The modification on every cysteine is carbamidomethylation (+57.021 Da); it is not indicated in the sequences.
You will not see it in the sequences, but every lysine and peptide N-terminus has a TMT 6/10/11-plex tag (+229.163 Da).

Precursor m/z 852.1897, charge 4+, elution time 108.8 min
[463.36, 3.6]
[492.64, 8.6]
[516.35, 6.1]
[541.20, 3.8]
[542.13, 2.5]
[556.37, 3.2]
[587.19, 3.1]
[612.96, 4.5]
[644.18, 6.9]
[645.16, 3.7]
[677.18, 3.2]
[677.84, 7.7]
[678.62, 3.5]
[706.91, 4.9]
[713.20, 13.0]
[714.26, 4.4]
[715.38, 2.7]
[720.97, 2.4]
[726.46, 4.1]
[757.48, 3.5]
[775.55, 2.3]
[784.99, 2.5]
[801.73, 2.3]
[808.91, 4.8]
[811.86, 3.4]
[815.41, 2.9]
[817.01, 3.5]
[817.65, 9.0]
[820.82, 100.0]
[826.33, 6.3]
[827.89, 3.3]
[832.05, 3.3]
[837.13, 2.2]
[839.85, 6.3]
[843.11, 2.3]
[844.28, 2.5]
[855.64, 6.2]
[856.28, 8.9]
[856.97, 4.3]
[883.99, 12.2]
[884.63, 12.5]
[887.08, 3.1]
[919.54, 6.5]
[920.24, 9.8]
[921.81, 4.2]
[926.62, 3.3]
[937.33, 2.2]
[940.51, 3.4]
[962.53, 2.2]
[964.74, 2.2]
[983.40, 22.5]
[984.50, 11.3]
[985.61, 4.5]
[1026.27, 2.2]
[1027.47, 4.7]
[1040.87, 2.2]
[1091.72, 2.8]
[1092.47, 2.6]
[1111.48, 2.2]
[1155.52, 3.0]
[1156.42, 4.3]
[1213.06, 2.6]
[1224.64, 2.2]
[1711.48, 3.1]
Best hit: ALQALQAGELESQAAPDEAQGDPELGAVELR, probability 0.99
Mods: only the fixed ones
Elemental formula: C142[13C]4H238N39[15N]O53
Monoisotopic mass: 3404.7262 Da
Error: +1.0 ppm
Explained intensity: 48%
Cleavages seen: 12 of 30
Source protein: Serine/threonine-protein kinase N1 (Pkn1, P70268)
Position in protein: 187-217
Taxon: Mus musculus
Observed mass: 3404.730 Da
Stretches of unproven order: A1-L5, Q6-E9, E11-Q13, P16-Q20, G21-D22, P23-E24, V28-R31
Interpreted peaks: b14(2+) (820.82); y9 or y19(2+) (983.40); y17(2+) (883.99); b15(2+) (856.28); y9(2+) (492.64); y6 (644.18); y18(2+) (919.54); y4 (516.35); b5 (726.46); y6 iso1 (645.16); y7 (757.48); y5 (587.19); y11 (1155.52); b9 (1111.48); b10 (1224.64)

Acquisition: Organism(s): Mus musculus. Protein cleavage by trypsin. Fragmentation | CID. Low-resolution MS/MS; allow 0.5 m/z on fragment masses.